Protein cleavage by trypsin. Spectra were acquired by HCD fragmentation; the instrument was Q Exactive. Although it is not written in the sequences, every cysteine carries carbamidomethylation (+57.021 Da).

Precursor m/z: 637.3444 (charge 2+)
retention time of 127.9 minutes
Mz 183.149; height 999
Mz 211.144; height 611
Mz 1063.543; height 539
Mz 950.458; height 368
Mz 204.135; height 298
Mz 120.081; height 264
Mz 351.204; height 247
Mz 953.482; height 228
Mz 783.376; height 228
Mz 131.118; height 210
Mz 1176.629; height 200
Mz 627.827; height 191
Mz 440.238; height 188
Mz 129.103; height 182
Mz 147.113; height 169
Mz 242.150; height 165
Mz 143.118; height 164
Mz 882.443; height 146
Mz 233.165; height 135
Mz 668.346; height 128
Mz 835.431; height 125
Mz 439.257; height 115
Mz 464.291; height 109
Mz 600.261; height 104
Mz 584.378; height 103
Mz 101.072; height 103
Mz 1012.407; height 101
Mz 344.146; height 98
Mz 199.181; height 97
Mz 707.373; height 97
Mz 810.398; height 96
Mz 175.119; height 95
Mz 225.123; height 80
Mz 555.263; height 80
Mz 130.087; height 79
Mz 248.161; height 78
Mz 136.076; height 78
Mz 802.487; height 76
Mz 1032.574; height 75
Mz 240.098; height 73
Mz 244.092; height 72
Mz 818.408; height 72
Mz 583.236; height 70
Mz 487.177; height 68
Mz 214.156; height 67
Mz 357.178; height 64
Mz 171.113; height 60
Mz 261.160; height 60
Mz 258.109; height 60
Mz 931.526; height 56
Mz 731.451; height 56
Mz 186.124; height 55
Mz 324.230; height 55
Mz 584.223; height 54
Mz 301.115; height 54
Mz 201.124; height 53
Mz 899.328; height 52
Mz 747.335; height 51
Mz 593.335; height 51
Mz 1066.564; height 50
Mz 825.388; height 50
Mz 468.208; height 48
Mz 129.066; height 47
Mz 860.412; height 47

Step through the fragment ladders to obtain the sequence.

For precursor m/z 637.3444 and charge 2+: neutral mass 1272.674 Da.

Take water plus a proton (19.018) as the start and read the y series from the C-terminus:
y1 147.113: +128.095 = K
y2 204.135: +57.022 = G
y3 351.204: +147.069 = F
y4 464.291: +113.087 = L/I
y5 593.335: +129.044 = E
y6 707.373: +114.038 = N
y7 835.431: +128.058 = Q
y8 950.458: +115.027 = D
y9 1063.543: +113.085 = L/I
y10 1176.629: +113.086 = L/I
From the last y ion to the whole peptide (MH+): 97.05 = P

b-ion series, N-terminus onward, starting at 1.007 (a proton):
b2 211.144: +210.137 = tentatively L/I + P, order unknown
b3 324.230: +113.086 = L/I
b4 439.257: +115.027 = D
b 810.398: +371.141 = an unresolved gap

This spectrum was matched to PLLDQNELFGK, which has a computed mass of 1272.671 Da. Note that the steps do not separate L from I.

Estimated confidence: secure, 99%
Interpreted peaks: y1 +K at 147.113, y2 +G at 204.135, y3 +F at 351.204, y4 +L at 464.291, y5 +E at 593.335, y6 +N at 707.373, y7 +Q at 835.431, y8 +D at 950.458, y9 +L at 1063.543, y10 +L at 1176.629, b2 +PL at 211.144, b3 +L at 324.230, b4 +D at 439.257, b7 +QNE at 810.398, y1-H2O at 129.103, y1-NH3 at 130.087, y2-H2O at 186.124, y7-NH3 at 818.408, a2 at 183.149, internal LF-CO at 233.165, internal DQ at 244.092, internal LF at 261.160, internal LDQ at 357.178, internal DQNE at 487.177, imm(Q) at 101.072, imm(F) at 120.081